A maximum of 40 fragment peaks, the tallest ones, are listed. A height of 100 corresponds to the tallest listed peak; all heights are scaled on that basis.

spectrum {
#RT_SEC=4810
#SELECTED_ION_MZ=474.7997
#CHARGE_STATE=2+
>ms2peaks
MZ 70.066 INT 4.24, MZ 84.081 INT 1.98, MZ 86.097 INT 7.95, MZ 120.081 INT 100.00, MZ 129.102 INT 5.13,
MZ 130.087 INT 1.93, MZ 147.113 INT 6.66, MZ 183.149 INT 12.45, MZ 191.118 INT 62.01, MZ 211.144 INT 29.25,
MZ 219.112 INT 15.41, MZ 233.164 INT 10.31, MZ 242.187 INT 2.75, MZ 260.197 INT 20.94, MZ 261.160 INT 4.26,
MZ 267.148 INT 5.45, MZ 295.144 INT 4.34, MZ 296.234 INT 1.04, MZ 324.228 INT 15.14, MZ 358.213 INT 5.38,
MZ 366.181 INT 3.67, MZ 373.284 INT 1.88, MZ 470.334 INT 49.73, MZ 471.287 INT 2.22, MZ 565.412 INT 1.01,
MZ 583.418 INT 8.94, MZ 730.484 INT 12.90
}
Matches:
#1 AFFIPIIK 99%
Modifications: none | Calculated monoisotopic mass: 947.5844 Da | Precursor mass error: +0.4 ppm | Bonds covered: 6 of 7 | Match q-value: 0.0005 | Protein: Glucosylceramidase (DPMN_085471, A0A9D4BLY6) | Position in protein: 152-159 | Protein's organism: Dreissena polymorpha | Neutral mass: 947.585 Da | Residues the ladder does not order: A1-F2
Fragment matches: 147.113: y1 +K; 260.197: y2 +I; 373.284: y3 +I; 470.334: y4 +P; 583.418: y5 +I; 730.484: y6 +F; 219.112: b2 +AF; 366.181: b3 +F; 129.102: y1-H2O; 130.087: y1-NH3; 242.187: y2-H2O; 191.118: a2; 183.149: int. IP-CO; 211.144: int. IP; 233.164: int. FI-CO; 261.160: int. FI; 267.148: int. FF-CO; 295.144: int. FF; 324.228: int. IPI; 358.213: int. FIP; 70.066: immonium P; 84.081: immonium K-NH3; 86.097: immonium L/I; 120.081: immonium F

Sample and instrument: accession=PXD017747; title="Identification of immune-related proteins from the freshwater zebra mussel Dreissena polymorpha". Sample origin: Dreissena polymorpha. Protein cleavage by trypsin. Which instrument? Q Exactive HF.